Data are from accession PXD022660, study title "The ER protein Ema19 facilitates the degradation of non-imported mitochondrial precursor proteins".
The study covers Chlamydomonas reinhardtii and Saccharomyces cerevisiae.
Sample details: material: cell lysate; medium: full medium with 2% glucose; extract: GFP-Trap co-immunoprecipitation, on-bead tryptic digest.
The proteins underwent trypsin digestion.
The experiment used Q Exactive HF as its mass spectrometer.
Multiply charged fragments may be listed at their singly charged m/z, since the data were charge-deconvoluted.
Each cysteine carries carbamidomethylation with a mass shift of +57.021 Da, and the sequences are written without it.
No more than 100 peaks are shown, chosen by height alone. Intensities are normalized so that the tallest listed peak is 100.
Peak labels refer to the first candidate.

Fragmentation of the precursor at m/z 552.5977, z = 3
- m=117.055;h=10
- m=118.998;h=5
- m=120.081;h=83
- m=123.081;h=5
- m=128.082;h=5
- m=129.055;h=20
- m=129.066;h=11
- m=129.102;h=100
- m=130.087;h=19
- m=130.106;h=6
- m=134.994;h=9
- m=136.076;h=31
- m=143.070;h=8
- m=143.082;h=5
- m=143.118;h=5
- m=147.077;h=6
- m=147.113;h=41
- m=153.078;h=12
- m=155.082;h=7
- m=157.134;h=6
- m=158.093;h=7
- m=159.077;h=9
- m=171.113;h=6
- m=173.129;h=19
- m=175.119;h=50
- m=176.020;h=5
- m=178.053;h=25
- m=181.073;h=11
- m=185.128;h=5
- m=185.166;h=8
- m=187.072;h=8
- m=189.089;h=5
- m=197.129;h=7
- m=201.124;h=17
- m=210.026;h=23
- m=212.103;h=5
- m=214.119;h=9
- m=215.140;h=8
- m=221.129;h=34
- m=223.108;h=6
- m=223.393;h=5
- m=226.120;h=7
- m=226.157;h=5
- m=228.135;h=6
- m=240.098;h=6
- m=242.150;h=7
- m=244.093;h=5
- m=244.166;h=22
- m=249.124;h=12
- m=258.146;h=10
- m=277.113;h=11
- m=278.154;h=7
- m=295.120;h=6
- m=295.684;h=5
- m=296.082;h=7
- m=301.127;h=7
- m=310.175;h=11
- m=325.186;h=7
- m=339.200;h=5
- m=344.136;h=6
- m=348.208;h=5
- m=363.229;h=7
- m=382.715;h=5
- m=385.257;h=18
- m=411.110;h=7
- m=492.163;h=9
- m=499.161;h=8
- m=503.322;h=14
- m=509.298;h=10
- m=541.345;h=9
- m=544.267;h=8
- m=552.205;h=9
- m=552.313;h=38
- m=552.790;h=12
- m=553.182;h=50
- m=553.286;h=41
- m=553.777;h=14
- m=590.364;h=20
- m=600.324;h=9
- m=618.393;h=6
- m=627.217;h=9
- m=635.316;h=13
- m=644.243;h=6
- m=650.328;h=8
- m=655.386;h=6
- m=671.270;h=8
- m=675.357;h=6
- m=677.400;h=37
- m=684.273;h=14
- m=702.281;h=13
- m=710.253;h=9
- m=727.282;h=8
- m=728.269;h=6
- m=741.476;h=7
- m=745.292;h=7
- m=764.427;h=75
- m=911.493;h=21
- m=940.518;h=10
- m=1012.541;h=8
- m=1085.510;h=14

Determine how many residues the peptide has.
The peptide has 14 residues.

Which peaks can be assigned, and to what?
y1	175.12
y5	590.36
y5++	295.68
y6	677.40
y6++	339.20
y7	764.43
y7++	382.72
y8	911.49
y9	1012.54
b1	181.07
b2	344.14
b5	644.24
b6	745.29
y1-NH3	158.09
y3-NH3	385.26
b5-NH3	627.22
b6-H2O	727.28
b6-NH3	728.27
a1	153.08
Imm-F	120.08
Imm-Y	136.08

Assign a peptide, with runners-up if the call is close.
[+43.0058]-HYGDQTFSSSTVKR (prob. 85%)